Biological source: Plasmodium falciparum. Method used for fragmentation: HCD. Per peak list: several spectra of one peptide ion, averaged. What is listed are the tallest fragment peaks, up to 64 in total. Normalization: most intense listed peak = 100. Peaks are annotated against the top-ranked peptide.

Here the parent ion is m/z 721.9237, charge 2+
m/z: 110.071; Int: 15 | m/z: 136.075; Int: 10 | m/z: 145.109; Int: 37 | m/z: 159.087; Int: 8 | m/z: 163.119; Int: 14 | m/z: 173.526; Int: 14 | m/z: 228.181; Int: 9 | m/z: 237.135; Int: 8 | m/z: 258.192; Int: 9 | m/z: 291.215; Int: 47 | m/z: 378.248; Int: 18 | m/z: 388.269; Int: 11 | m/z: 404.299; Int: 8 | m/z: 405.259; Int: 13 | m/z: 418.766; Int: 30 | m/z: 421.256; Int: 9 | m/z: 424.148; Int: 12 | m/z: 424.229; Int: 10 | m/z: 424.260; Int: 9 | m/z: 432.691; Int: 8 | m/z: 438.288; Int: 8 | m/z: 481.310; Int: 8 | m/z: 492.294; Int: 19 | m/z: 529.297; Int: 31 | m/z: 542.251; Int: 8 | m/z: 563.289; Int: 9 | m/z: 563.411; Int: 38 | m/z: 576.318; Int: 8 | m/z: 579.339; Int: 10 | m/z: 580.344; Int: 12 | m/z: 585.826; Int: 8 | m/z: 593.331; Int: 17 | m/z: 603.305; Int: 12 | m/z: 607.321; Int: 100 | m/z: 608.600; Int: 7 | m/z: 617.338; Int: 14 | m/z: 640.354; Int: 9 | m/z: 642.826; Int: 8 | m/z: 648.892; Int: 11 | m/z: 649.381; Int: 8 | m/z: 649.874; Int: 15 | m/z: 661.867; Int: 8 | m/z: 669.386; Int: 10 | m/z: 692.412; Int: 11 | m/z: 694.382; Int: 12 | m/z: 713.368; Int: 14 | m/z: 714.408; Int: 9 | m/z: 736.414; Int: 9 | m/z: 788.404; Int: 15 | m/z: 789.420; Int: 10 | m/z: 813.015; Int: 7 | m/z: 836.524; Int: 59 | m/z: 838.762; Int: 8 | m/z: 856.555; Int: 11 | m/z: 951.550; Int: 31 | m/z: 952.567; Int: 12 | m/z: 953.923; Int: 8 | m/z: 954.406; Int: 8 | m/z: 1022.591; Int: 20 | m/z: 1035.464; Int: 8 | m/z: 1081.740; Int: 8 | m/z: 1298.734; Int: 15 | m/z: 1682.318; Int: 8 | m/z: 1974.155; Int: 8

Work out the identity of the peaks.
y1 +K(+144.10): 291.215
y2 +K(+144.10): 563.411
y4 +IC(+57.02): 836.524
y4^2: 418.766
y5 +D: 951.550
y6 +A: 1022.591
y7^2 +Y: 593.331
b1 +(+144.10)-L: 258.192
b2 +Y: 421.256
b3 +A: 492.294
b4 +D: 607.321
imm Y: 136.075
whole tag: 145.109
y5 13C: 952.567

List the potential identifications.
(+144.10)-LYADIC(+57.02)K(+144.10)K(+144.10) (confidence 99%)

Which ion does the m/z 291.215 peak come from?
Ion y1 is the peak at m/z 291.215: the last residue (K), charge 1+.

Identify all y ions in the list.
y1, y2, y4, y5, y6 and y7.

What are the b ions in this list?
b1, b2, b3 and b4.